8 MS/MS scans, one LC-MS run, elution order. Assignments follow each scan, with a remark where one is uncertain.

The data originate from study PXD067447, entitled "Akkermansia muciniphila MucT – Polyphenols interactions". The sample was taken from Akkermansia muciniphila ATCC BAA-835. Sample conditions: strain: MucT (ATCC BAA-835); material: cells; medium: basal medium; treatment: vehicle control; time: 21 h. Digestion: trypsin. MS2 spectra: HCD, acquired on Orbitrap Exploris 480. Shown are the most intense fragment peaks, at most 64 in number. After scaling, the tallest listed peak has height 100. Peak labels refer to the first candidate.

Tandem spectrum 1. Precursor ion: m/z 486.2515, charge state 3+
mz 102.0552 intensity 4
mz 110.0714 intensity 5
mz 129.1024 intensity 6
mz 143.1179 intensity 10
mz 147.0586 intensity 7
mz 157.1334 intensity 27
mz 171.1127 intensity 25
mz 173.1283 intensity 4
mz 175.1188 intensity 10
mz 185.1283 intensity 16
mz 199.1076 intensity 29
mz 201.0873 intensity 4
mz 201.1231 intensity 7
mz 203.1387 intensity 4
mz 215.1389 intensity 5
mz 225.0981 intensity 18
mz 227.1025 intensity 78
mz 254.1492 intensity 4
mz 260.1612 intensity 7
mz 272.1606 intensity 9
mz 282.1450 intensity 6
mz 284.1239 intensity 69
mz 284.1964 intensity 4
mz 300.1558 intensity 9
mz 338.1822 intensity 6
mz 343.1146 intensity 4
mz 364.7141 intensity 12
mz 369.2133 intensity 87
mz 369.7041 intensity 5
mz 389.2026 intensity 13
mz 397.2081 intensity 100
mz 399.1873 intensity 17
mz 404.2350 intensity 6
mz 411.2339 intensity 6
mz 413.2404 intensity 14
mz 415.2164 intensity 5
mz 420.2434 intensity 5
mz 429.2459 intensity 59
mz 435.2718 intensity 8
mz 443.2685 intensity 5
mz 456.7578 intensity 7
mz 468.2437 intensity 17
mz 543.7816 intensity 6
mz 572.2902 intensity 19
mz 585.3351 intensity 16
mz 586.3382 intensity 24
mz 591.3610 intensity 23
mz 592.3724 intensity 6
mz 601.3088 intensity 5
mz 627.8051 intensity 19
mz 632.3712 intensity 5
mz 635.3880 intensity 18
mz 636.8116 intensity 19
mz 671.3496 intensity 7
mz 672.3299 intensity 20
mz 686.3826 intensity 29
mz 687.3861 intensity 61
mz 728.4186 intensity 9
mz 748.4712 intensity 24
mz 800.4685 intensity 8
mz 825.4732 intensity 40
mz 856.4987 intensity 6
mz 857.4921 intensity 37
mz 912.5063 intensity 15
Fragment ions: -
Shortlist: none found

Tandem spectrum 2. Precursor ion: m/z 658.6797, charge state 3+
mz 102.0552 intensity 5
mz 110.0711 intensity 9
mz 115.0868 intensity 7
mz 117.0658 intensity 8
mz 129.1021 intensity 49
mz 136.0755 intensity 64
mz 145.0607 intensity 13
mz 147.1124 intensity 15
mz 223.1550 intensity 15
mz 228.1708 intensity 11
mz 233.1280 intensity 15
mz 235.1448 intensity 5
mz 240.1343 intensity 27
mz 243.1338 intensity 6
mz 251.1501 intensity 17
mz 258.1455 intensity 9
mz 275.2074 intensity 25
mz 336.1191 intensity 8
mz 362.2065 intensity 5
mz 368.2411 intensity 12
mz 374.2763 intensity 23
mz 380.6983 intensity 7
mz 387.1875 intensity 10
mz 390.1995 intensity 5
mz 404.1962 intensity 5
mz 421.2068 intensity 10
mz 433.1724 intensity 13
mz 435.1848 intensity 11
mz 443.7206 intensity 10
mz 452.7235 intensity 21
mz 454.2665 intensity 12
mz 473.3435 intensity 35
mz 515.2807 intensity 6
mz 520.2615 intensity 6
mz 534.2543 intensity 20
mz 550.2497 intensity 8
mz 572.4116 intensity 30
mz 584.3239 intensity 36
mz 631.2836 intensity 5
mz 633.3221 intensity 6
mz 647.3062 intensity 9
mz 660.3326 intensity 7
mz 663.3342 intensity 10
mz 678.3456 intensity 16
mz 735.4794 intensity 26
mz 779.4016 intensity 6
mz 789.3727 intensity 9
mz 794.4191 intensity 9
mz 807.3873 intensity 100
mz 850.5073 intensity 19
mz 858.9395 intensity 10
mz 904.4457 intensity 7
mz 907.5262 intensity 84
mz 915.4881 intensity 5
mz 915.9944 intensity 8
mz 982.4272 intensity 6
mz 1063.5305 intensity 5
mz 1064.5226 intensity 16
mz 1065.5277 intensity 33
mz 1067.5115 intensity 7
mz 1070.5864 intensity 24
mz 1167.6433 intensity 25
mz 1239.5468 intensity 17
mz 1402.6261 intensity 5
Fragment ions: -
Shortlist: unknown

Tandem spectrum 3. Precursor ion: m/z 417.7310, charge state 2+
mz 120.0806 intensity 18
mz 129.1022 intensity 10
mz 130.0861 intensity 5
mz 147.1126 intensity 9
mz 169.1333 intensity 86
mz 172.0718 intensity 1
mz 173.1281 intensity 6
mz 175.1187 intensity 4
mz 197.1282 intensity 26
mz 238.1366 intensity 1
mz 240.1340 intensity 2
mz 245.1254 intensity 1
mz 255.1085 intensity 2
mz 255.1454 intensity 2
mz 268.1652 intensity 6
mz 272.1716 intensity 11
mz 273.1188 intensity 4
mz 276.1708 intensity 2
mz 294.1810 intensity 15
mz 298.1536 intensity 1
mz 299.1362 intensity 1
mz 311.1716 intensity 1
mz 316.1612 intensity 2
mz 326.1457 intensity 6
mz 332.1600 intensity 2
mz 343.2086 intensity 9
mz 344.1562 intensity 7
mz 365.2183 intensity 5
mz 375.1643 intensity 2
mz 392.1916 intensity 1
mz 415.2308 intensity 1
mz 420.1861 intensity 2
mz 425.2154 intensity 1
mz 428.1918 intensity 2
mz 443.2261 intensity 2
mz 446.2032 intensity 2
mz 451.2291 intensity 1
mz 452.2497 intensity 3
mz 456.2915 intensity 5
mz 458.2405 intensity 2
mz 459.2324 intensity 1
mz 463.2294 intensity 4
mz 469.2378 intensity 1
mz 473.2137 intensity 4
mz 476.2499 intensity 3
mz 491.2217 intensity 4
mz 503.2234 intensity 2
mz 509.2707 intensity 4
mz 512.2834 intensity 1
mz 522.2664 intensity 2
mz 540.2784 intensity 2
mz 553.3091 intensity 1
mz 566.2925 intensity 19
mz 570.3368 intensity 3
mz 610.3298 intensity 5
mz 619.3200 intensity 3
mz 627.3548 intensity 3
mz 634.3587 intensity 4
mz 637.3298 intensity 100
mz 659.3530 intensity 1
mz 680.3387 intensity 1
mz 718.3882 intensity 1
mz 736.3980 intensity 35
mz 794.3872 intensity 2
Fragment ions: -
Shortlist: none found
Some peaks fit a peptide that may have been co-isolated: KYPSFGNLAPR [z=3] - y(1) 175.1187, y(2) 272.1716, y(3) 343.2086, y(4) 456.2915, b(4) 476.2499, y(5) 570.3368, y(6) 627.3548, b(6) 680.3387, b(7) 794.3872

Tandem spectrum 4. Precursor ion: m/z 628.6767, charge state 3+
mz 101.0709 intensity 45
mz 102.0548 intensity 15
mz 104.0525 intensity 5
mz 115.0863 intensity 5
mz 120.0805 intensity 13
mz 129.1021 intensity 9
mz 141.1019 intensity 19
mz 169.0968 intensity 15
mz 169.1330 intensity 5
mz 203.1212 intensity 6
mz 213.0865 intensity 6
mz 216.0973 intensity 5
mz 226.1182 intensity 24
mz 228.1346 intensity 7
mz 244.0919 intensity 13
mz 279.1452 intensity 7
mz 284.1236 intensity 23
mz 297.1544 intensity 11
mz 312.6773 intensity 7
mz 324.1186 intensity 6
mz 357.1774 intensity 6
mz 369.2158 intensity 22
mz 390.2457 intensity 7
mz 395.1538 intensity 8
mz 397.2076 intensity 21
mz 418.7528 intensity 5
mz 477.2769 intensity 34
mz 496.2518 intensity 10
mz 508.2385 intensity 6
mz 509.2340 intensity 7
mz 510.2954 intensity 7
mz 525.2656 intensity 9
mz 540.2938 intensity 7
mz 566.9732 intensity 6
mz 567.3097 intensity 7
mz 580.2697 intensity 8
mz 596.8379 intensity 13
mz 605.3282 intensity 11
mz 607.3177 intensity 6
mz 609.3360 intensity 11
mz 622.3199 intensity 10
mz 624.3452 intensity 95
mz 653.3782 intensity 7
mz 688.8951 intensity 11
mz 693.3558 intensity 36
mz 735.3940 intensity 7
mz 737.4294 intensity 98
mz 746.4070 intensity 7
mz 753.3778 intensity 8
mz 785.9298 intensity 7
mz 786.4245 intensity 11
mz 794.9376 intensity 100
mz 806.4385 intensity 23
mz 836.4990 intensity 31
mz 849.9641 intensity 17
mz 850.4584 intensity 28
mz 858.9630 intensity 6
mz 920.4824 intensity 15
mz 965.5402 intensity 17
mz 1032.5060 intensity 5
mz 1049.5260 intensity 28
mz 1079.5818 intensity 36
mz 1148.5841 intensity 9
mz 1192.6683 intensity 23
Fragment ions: -
Shortlist: no confident match
Some peaks fit a peptide that may have been co-isolated: APQPDAIINEVIFSSRK [z=3] - b(2) 169.0968, b(3) 297.1544, y(3) 390.2457, y(4) 477.2769, b(5) 509.2340, b(6) 580.2697, y(5) 624.3452, b(7) 693.3558, y(6) 737.4294, b(8) 806.4385, y(7) 836.4990, b(9) 920.4824, y(8) 965.5402, b(10) 1049.5260, y(9) 1079.5818, y(10) 1192.6683

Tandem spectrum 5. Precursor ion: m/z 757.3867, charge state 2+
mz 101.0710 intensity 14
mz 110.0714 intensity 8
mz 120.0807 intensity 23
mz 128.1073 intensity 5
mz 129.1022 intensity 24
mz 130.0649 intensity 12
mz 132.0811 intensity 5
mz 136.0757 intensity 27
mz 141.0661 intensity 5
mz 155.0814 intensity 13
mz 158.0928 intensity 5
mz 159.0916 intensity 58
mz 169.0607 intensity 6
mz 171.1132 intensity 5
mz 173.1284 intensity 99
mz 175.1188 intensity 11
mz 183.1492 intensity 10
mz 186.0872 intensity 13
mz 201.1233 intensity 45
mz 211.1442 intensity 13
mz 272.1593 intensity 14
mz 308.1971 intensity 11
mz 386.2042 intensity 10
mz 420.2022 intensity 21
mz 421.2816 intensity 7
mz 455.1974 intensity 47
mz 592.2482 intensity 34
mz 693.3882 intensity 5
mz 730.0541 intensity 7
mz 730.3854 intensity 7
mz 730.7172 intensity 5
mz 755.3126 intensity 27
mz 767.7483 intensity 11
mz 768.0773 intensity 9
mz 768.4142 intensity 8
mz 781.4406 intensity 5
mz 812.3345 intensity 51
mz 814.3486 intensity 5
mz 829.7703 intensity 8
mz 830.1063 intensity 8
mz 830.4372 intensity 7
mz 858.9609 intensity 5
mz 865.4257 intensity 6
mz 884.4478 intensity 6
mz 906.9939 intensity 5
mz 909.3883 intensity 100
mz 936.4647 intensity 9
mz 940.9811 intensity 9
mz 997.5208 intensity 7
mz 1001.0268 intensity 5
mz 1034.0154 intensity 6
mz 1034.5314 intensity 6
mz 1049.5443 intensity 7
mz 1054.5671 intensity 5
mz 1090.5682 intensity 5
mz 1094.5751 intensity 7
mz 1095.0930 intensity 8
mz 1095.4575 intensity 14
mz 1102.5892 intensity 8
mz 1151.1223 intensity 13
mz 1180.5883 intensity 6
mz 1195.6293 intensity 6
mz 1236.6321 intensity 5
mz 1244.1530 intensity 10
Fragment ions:
* 175.1188 = y(1) +R
* 865.4257 = y(7)
* 936.4647 = y(8) +A
* 1049.5443 = y(9) +L
* 1180.5883 = y(10) +M
* 158.0928 = y(1)-NH3
* 136.0757 = imm. Y
Shortlist:
1) YGIMLAADLYMPR, moderate, 70%
Probably co-isolated: TVANPPLIFNVNWFRKDKNGNFIWPGYGDNMR [z=5] - b(2) 201.1233, b(3) 272.1593, b(4) 386.2042, y(3) 420.2022, y(5) 592.2482, y(6) 755.3126, y(7) 812.3345, y(8) 909.3883

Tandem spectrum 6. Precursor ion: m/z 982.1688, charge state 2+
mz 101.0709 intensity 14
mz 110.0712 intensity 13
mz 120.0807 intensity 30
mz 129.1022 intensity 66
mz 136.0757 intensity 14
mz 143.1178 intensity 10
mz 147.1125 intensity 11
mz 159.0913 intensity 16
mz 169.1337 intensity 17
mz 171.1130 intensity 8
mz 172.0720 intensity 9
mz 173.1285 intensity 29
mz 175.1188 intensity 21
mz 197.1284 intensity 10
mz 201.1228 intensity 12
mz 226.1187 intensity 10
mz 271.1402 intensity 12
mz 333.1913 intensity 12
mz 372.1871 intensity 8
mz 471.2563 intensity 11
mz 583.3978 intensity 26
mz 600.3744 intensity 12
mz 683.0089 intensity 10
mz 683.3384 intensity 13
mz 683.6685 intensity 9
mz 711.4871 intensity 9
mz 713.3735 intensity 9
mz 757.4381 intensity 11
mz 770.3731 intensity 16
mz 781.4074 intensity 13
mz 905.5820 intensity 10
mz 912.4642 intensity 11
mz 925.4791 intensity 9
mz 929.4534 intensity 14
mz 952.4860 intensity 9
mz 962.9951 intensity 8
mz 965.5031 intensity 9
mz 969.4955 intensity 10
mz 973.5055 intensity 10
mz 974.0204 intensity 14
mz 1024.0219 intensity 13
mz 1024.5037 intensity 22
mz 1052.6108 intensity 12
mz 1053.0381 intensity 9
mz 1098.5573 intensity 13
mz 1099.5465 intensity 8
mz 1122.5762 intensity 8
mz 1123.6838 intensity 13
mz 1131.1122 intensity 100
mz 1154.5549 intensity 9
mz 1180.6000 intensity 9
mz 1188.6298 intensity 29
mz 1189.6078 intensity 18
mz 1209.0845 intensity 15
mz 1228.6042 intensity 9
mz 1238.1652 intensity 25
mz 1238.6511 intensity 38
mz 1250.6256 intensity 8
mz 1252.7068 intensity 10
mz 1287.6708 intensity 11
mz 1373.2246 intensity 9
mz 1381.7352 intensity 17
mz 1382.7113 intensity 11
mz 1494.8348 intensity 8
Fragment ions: -
Shortlist: none found

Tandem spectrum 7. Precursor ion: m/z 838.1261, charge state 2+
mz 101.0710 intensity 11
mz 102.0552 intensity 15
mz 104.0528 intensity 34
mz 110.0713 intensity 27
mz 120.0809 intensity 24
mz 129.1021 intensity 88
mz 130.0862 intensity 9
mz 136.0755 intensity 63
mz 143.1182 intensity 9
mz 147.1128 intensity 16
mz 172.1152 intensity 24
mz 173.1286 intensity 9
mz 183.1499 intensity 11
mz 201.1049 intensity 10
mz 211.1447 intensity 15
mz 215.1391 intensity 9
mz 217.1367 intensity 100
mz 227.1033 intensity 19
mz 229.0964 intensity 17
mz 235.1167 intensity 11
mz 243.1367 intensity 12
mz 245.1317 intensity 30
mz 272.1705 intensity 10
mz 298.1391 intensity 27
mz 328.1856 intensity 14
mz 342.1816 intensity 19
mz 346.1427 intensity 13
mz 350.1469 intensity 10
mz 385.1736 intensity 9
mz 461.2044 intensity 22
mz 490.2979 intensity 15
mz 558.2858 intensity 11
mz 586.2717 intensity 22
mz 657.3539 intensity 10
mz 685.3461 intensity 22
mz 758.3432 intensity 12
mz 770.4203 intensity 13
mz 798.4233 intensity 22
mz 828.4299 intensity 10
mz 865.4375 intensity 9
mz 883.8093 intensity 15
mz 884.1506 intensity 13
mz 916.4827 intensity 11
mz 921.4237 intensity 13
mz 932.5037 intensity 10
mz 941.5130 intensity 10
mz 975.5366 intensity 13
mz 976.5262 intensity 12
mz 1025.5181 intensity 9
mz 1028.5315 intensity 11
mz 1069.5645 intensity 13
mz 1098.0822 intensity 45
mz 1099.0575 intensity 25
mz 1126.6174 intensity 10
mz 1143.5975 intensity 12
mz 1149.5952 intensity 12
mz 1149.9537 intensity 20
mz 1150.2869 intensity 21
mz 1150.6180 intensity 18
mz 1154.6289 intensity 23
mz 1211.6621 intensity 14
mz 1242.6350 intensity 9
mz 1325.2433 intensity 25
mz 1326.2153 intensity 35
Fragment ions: -
Shortlist: none found

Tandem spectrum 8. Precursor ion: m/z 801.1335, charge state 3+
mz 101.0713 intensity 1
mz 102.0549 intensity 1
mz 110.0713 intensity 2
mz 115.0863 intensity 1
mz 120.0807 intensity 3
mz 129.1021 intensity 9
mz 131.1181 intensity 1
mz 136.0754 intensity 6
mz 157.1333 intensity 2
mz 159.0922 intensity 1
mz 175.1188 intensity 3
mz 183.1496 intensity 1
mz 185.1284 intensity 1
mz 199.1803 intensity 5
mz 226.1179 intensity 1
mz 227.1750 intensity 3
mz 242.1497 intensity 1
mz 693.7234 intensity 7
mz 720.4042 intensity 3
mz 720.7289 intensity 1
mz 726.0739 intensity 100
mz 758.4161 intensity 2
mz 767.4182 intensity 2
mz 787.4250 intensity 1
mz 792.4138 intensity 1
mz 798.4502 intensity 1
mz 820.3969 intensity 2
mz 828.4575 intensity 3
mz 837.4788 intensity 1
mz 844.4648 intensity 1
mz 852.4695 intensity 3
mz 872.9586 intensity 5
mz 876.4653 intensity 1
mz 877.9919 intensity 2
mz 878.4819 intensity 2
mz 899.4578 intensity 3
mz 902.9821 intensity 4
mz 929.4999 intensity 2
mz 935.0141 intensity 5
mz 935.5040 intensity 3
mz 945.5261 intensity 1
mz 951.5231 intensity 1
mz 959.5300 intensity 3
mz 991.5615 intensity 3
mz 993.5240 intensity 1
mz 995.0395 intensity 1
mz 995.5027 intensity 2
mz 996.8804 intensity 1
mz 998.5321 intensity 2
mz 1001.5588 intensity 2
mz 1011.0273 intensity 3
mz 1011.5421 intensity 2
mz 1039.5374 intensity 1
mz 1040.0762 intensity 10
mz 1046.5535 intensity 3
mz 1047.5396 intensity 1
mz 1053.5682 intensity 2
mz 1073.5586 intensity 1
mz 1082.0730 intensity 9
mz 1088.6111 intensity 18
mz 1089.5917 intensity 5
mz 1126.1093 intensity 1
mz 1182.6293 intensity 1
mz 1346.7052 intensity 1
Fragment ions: -
Shortlist: unassigned